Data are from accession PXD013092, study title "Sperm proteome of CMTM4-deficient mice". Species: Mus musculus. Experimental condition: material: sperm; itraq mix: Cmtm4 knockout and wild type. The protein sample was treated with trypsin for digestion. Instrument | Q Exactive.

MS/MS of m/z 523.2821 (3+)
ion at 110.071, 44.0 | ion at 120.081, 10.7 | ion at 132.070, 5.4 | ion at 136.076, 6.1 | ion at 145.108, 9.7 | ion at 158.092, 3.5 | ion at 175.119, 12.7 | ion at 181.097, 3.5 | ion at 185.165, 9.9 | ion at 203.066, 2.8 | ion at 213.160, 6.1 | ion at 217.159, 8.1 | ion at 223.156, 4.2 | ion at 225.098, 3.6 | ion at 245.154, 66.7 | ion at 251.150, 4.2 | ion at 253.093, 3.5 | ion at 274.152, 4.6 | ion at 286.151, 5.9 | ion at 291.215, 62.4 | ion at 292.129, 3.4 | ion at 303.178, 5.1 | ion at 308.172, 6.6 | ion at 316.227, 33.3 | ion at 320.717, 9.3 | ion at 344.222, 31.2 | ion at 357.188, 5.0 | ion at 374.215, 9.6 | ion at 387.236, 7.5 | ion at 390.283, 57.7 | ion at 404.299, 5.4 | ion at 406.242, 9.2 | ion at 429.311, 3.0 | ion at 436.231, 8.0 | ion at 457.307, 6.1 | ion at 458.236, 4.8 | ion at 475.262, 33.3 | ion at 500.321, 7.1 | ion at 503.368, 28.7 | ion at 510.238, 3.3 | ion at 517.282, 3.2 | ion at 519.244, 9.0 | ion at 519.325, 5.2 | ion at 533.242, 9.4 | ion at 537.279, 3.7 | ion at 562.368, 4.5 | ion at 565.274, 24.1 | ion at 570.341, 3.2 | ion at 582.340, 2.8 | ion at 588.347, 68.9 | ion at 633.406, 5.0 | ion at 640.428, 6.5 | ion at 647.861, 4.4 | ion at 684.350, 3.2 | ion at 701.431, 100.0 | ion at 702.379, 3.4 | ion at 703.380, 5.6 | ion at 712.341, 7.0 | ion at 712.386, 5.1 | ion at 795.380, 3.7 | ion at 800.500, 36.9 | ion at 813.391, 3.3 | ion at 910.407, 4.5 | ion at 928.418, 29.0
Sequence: (itraq4)-YQEFTDHLVK(itraq4)
Match probability: 0.99
Modified residues: an iTRAQ 4-plex tag on the N-terminus and an iTRAQ 4-plex tag on K10; Calculated monoisotopic mass: 1566.8286 Da; Mass error: -2.6 ppm; Measured neutral mass: 1566.824 Da; Cleavage: one end was not made by the enzyme; Order not shown by the fragments: none
Identified fragments:
ion	m/z
y1	291.215
y2	390.283
y3	503.368
y4	640.428
y4++	320.717
b1	308.172
b2	436.231
b3	565.274
b4	712.341
b5	813.391
b6	928.418
b7++	533.242
b5-H2O	795.380
b6-H2O	910.407
a3	537.279
a4	684.350
precursor-H2O+++	517.282
imm H	110.071
imm F	120.081
imm Y	136.076
intact tag	145.108